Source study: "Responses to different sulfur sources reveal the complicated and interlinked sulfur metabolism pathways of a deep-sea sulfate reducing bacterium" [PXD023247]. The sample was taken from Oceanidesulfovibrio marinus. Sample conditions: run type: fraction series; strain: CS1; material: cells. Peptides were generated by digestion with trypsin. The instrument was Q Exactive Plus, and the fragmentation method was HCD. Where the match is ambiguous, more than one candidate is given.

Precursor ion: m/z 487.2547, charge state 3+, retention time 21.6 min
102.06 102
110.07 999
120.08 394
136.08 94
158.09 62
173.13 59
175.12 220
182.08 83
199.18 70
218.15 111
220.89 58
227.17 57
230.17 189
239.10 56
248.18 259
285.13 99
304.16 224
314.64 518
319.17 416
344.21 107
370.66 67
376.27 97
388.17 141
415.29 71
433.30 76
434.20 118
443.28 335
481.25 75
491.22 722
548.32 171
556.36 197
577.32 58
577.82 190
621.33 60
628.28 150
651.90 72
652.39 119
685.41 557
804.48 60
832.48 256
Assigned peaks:
175.12	y1 +R
319.17	y3 +GS
434.20	y4 +N(deam)
491.22	y5 +G
628.28	y6 +H
314.64	y6(2+)
388.17	y7(2+) +F
344.21	b1 +(tmt)-N
443.28	b2 +V
556.36	b3 +I
685.41	b4 +E
832.48	b5 +F
158.09	y1-17
415.29	a2
804.48	a5
481.25	p-18(3+)
285.13	internal FH
102.06	Imm-E
110.07	Imm-H
120.08	Imm-F
230.17	intact tag
Rank 1: (tmt)-NVIEFHGN(deam)GSR 0.99
Monoisotopic mass: 1458.7418 Da
Mass error: +0.3 ppm
Explained intensity: 75%
Bonds covered: 9 of 10
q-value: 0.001
Protein: protein acetyllysine N-acetyltransferase (DQK91_09440, A0A6P1ZI05)
Location: 120-130
Species: Oceanidesulfovibrio marinus
Neutral mass: 1458.742 Da
Order not shown by the fragments: G9-S10